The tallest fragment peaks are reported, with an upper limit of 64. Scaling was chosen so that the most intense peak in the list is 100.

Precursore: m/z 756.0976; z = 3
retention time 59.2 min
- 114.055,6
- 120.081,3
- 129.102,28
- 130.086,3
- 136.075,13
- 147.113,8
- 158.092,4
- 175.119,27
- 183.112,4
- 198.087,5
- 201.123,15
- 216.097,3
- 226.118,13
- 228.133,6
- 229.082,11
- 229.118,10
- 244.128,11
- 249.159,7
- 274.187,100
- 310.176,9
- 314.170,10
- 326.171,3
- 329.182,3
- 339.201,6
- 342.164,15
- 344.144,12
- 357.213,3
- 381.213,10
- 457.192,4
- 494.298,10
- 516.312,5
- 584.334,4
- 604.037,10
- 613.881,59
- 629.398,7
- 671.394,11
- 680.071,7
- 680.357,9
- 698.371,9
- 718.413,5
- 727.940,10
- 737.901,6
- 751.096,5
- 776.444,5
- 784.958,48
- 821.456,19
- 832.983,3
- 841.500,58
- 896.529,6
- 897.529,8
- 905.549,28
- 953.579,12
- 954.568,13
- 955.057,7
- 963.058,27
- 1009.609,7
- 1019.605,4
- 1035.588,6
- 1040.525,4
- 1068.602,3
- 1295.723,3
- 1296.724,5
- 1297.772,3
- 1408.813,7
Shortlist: {"(+42.01)-ADLDKLNIDSIIQRLLEVR": 0.99}
Modifications: acetylation on the N-terminus
Calculated monoisotopic mass: 2265.2692 Da
Bonds covered: 13 of 18
Source protein: Serine/threonine-protein phosphatase PP1-gamma catalytic subunit (PPP1CC, P36873)
Position in protein: 2-20
Species: Homo sapiens
Observed mass: 2265.271 Da
Annotated peaks: y1 (175.12), y2 (274.19), y4 (516.31), y5 (629.40), y10 2+ (613.88), y11 2+ (671.39), y12 2+ (727.94), y13 2+ (784.96), y14 2+ (841.50), y15 2+ (905.55), y16 2+ (963.06), y17 2+ (1019.61), y17 3+ (680.07), y18 3+ (718.41), b1 (114.06), b2 (229.08), b3 (342.16), b4 (457.19), b6 (698.37), b9 (1040.53), y1-NH3 (158.09), y7-NH3 (896.53), y8-NH3 (1009.61), y13-NH3 2+ (776.44), y14-NH3 2+ (832.98), y18-NH3 2+ (1068.60), b6-H2O (680.36), a3 (314.17), internal SI-H2O (183.11), internal SI (201.12), internal LN (228.13), internal DL (229.12), internal DK (244.13), internal DLD (344.14), internal LDK (357.21)

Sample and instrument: The sample was prepared from Homo sapiens. Proteins were proteolysed with trypsin. Fragmentation: HCD.